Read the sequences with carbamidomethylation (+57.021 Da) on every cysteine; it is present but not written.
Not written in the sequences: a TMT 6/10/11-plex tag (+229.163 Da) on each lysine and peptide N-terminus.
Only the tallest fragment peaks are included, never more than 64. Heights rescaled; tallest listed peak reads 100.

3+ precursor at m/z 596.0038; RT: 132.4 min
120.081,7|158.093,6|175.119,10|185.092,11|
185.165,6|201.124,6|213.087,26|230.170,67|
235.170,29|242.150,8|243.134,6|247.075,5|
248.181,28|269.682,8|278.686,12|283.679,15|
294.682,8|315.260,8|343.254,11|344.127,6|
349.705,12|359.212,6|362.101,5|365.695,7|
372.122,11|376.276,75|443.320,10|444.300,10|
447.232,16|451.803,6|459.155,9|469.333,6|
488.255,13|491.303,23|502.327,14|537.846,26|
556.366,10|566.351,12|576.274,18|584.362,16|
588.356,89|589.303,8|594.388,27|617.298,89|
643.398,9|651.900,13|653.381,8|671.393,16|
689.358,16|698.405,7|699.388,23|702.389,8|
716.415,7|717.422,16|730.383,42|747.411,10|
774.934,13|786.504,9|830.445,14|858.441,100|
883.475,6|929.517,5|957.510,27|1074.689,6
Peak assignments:
376.276 → y1
491.303 → y2
588.356 → y3
294.682 → y3++
716.415 → y4
359.212 → b1
488.255 → b2
617.298 → b3
730.383 → b4
858.441 → b5
957.510 → b6
698.405 → y4-H2O
699.388 → y4-NH3
349.705 → y4-H2O++
589.303 → a3
702.389 → a4
830.445 → a5
929.517 → a6
185.092 → internal PD-CO
213.087 → internal PD
242.150 → internal LQ
243.134 → internal EL
230.170 → intact tag
ID: EEELQVIQPDK (0.99)
Modifications: only the fixed ones
Precursor mass error: -1.7 ppm
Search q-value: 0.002
Observed mass: 1784.990 Da

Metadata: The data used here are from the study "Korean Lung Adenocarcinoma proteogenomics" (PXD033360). Taxonomy: Homo sapiens. Sample conditions: material: lung tissue; clinical group: never-smoker lung adenocarcinoma without EGFR or ALK alteration; extract: tryptic peptides, high-pH reversed-phase fraction, global proteome; fraction: 10. Peptides were generated by digestion with trypsin. Instrument and fragmentation method: Q Exactive, HCD.